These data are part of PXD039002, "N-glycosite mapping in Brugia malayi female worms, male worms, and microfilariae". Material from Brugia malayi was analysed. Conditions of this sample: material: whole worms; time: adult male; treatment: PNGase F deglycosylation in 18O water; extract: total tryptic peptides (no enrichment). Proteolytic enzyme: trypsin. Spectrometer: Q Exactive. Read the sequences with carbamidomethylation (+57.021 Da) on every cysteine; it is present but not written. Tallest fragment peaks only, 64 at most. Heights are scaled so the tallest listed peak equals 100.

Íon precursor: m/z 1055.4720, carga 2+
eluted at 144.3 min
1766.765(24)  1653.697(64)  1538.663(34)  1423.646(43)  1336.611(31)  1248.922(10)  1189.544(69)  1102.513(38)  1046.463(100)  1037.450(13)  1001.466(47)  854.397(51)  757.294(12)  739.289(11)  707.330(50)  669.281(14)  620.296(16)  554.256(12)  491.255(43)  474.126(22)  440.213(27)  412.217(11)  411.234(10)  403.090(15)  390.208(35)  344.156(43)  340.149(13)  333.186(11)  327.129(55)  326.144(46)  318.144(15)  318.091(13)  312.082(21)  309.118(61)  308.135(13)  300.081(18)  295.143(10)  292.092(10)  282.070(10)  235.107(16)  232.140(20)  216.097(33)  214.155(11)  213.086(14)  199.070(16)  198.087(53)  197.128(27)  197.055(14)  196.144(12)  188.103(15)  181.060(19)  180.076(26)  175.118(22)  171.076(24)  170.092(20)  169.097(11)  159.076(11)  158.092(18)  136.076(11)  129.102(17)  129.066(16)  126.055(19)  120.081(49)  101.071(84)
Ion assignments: {"175.118": "y1+", "232.140": "y2+", "333.186": "y3+", "390.208": "y4+", "491.255": "y5+", "620.296": "y6+", "707.330": "y7+", "854.397": "y8+", "1001.466": "y9+", "1102.513": "y10+", "1189.544": "y11+", "1336.611": "y12+", "1423.646": "y13+", "1538.663": "y14+", "1653.697": "y15+", "1766.765": "y16+", "216.097": "b2+", "344.156": "b3+", "158.092": "y1-NH3+", "198.087": "b2-H2O+", "199.070": "b2-NH3+", "326.144": "b3-H2O+", "327.129": "b3-NH3+", "440.213": "b4-NH3+", "554.256": "b5-H2O+", "669.281": "b6-H2O+", "757.294": "b7-NH3+", "101.071": "a1+", "188.103": "a2+", "1046.463": "parent-H2O++", "159.076": "TG internal", "235.107": "SF internal", "295.143": "FF internal", "300.081": "DDS-H2O internal", "318.091": "DDS internal", "120.081": "Imm-F"}
Candidate peptides:
- QSQIDDSFSTFFSETGTGR (firm, 99%)
Formula: C90H132N24O35 | Calculated mass: 2108.9287 Da | Protein match: Tubulin alpha chain (Bm2748, A0A4E9EU60) | Organism: Brugia malayi | Order not shown by the fragments: Q1-S2